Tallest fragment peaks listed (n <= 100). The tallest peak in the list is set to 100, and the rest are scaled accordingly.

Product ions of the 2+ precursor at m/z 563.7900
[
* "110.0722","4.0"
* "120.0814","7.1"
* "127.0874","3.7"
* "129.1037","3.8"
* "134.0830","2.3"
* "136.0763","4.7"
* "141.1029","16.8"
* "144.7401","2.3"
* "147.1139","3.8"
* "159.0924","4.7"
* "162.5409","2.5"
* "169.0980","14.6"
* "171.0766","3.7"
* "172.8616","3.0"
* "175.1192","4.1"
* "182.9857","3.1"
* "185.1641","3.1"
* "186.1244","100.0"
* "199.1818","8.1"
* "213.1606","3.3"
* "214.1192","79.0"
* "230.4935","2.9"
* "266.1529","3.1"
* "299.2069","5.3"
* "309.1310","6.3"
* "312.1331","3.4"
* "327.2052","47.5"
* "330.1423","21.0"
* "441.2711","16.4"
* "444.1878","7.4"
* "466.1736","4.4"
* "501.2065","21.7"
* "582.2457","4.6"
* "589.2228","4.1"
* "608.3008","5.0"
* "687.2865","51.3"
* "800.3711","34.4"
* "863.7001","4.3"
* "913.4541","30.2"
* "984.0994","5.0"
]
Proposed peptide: NVIIWGNHSS [90%]
Modified residues: none; Error: +7.8 ppm; Matched intensity: 76%; Backbone bonds with an ion: 6 of 9; Protein's organism: Homo sapiens; Precursor neutral mass: 1125.565 Da
Ions assigned: 330.1423 is y3 | 444.1878 is y4 | 501.2065 is y5 | 687.2865 is y6 | 800.3711 is y7 | 913.4541 is y8 | 214.1192 is b2 | 327.2052 is b3 | 312.1331 is y3-H2O | 186.1244 is a2 | 299.2069 is a3 | 185.1641 is internal-VI-CO | 213.1606 is internal-VI | 309.1310 is internal-GNH | 110.0722 is imm H | 159.0924 is imm W

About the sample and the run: In terms of species, the sample is from Homo sapiens. The spectra were recorded with HCD fragmentation.